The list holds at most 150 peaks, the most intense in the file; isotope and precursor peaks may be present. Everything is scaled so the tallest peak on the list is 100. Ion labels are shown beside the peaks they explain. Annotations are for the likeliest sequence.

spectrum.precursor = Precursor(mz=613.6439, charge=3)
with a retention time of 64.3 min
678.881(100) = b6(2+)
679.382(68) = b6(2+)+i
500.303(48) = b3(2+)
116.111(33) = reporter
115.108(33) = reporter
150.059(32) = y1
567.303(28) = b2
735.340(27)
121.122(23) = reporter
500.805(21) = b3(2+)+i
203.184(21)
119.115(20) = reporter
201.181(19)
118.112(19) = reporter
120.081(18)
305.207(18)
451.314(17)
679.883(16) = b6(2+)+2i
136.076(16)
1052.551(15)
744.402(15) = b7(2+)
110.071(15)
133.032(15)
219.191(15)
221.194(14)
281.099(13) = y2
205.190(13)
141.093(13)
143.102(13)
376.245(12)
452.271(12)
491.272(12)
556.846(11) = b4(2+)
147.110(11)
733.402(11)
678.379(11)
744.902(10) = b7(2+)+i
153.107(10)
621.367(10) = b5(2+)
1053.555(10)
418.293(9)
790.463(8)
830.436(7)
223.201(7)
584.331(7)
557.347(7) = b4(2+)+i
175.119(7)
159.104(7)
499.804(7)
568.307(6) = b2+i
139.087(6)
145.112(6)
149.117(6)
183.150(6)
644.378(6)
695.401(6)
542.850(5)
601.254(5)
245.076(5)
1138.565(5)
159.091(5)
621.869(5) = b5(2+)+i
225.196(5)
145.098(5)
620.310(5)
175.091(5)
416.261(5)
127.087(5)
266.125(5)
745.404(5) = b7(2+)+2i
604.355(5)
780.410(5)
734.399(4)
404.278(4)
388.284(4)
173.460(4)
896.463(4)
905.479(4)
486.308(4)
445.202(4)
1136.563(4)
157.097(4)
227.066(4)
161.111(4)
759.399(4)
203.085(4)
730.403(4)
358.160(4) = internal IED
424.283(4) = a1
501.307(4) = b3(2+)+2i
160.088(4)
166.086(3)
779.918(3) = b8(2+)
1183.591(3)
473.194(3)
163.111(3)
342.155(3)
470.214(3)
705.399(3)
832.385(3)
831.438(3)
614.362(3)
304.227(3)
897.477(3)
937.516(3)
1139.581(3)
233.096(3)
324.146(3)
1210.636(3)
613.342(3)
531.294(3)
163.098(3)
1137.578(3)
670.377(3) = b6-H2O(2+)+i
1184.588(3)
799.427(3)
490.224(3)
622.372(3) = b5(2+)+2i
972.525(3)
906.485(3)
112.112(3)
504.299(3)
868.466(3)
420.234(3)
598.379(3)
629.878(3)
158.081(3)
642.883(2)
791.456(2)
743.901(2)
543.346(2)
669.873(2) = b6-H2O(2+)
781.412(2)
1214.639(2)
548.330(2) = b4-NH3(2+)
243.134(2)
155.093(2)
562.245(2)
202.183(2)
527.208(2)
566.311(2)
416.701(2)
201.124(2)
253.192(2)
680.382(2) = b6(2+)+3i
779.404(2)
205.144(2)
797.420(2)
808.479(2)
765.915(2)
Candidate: (itraq8)-FDK(itraq8)IEDMAMM
Conf.: high, 99%
PTMs: an iTRAQ 8-plex tag on the N-terminus and an iTRAQ 8-plex tag on K3; Molecular formula: C66[13C]14H131N17[15N]2O23S3; Error: -7.6 ppm; Matched intensity: 44%; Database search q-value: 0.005; Neutral mass: 1837.910 Da; Termini: one end was not made by the enzyme; Residues the ladder does not order: F1-D2

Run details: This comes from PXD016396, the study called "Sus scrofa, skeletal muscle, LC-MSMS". In terms of species, the sample is from Sus scrofa domesticus. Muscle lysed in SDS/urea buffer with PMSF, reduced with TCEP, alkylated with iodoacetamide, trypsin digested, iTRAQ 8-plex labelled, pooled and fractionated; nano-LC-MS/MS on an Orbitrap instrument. Sample details: run type: fraction series; strain: Duroc x Landrace x Large White crossbred; material: longissimus dorsi skeletal muscle; multiplexed diets: control (1.31% lysine), lysine deficiency (0.83% lysine), lysine rescue, pooled reference; fraction: 12. Protease for the digest: trypsin. Instrument: Orbitrap Fusion; fragmentation: HCD.